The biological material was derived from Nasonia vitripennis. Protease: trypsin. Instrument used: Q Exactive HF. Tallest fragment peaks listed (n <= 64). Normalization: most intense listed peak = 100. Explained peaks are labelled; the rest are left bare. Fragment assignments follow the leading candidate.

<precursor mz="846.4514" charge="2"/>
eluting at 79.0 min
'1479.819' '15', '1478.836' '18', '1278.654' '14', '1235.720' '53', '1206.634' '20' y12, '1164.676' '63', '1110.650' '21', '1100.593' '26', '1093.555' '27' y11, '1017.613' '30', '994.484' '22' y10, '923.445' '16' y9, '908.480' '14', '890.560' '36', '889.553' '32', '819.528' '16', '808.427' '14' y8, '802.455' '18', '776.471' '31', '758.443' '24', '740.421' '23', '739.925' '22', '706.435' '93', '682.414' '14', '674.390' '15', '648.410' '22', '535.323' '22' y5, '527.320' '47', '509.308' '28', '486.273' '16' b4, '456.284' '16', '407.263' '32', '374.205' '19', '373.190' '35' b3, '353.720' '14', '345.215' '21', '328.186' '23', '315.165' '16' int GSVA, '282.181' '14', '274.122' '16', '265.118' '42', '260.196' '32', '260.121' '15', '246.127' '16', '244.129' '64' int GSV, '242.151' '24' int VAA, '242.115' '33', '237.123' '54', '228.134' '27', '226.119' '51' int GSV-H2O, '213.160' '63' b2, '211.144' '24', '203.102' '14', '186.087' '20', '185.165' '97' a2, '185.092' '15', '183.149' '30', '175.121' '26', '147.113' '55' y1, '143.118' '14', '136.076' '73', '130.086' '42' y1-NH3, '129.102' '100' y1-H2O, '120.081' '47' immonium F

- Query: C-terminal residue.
  Lysine, K.

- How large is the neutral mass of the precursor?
  First m/z − 1.00728, then × 2: 1690.888 Da.

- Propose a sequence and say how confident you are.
  #1 LVC[+57.0215]IIVADEGSVAAFK (prob. 0.90)

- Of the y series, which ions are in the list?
  y1, y5, y8, y9, y10, y11 and y12.

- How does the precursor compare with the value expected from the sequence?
  theoretical_mz=846.4555; error=-4.8 ppm.